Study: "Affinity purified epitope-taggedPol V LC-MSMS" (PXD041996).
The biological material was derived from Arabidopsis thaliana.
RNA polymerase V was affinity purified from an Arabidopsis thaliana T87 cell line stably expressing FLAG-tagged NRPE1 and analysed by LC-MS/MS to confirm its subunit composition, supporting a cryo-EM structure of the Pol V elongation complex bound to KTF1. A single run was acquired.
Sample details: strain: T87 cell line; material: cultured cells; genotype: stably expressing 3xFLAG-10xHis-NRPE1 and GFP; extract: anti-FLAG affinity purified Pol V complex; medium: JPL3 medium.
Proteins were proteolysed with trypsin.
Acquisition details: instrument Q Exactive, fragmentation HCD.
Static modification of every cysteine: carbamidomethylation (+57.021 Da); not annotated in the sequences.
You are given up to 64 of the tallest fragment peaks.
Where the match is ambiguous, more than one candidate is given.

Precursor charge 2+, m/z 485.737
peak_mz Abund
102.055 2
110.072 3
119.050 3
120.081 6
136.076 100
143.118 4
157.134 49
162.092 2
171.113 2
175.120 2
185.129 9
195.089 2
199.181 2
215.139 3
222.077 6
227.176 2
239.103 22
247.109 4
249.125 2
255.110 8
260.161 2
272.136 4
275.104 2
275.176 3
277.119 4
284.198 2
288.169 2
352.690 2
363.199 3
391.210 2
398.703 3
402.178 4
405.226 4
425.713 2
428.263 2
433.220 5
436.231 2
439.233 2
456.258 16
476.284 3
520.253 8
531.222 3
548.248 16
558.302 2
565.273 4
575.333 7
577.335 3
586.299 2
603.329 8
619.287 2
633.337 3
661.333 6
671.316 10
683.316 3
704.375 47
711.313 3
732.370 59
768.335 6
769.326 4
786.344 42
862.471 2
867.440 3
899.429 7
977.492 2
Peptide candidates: {"ALDRFEYG": "99%"}
Elemental formula: C44H63N11O14 | Calculated mass: 969.4556 Da | Bond coverage: 6 of 7 | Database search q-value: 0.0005 | Observed mass: 969.459 Da | Peptide ends: one end was not made by the enzyme
Peak identities: imm. Y 136.076 | b_6 732.370 | a_2 157.134 | a_6 704.375 | y_6 786.344 | y_2 239.103 | int. DRFE 548.248 | b_4 456.258 | y_5 671.316 | b_2 185.129 | b_5 603.329 | y_7 899.429 | a_5 575.333 | imm. F 120.081 | y_6-H2O 768.335 | int. RFE 433.220 | int. DR 272.136 | int. FE 277.119 | b_4-NH3 439.233 | b_5-NH3 586.299 | int. FE-CO 249.125 | imm. E 102.055 | a_4 428.263